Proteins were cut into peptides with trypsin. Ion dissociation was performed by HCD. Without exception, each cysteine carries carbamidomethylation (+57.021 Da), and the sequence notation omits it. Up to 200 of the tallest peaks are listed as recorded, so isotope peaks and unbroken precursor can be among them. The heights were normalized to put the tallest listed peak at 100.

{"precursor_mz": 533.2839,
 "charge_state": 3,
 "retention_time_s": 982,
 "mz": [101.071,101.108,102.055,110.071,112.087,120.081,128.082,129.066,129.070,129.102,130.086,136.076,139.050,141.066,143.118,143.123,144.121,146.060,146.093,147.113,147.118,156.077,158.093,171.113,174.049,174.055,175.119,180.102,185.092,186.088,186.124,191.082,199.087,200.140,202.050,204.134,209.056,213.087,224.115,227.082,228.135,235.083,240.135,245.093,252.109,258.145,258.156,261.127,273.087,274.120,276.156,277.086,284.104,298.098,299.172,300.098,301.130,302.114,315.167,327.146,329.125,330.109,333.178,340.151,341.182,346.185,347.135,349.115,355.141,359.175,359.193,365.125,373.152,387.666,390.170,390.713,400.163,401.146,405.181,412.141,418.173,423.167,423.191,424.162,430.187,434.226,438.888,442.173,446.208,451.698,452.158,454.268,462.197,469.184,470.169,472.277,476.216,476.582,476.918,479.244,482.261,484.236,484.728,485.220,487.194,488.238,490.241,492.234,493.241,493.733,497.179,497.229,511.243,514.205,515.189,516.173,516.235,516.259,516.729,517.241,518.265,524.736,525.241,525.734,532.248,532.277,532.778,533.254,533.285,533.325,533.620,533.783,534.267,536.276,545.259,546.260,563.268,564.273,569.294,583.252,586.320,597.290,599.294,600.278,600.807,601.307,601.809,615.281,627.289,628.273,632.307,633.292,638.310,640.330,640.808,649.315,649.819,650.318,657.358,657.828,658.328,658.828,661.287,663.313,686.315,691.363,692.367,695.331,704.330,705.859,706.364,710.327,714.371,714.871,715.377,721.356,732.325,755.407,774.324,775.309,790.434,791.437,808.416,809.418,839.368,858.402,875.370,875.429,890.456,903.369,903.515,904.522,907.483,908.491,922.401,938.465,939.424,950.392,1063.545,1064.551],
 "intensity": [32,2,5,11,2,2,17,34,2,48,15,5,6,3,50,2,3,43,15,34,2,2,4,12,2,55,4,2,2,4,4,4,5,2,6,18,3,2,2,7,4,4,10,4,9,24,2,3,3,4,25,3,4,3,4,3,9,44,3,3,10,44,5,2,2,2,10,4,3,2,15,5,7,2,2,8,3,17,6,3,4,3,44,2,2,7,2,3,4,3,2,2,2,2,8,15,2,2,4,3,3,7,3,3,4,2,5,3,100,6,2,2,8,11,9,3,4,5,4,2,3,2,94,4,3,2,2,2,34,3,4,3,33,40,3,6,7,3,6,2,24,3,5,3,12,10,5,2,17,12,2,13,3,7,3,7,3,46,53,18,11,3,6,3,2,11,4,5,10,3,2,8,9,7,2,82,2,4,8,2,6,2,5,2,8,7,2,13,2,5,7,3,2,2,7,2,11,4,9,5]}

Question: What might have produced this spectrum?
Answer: {"GLINHCIVKETEGK": "99%"}

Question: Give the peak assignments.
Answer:
147.113 → y1 +K
204.134 → y2 +G
333.178 → y3 +E
434.226 → y4 +T
563.268 → y5 +E
691.363 → y6 +K
346.185 → y6^2
790.434 → y7 +V
903.515 → y8 +I
1063.545 → y9 +C
600.807 → y10^2 +H
657.828 → y11^2 +N
438.888 → y11^3
714.371 → y12^2 +I
476.582 → y12^3
171.113 → b2 +GL
695.331 → b6
808.416 → b7 +I
907.483 → b8 +V
129.102 → y1-H2O
130.086 → y1-NH3
186.124 → y2-H2O
315.167 → y3-H2O
545.259 → y5-H2O
649.315 → y11-NH3^2
705.859 → y12-NH3^2
890.456 → b8-NH3
143.118 → a2
533.285 → p^3
101.108 → imm(K)
102.055 → imm(E)
110.071 → imm(H)
144.121 → a2 iso1
533.620 → p^3 iso1
564.273 → y5 iso1
601.307 → y10^2 iso1
601.809 → y10^2 iso2
649.819 → y11-NH3^2 iso1
658.328 → y11^2 iso1
658.828 → y11^2 iso2
692.367 → y6 iso1
706.364 → y12-NH3^2 iso1
714.871 → y12^2 iso1
715.377 → y12^2 iso2
791.437 → y7 iso1
809.418 → b7 iso1
904.522 → y8 iso1
908.491 → b8 iso1
1064.551 → y9 iso1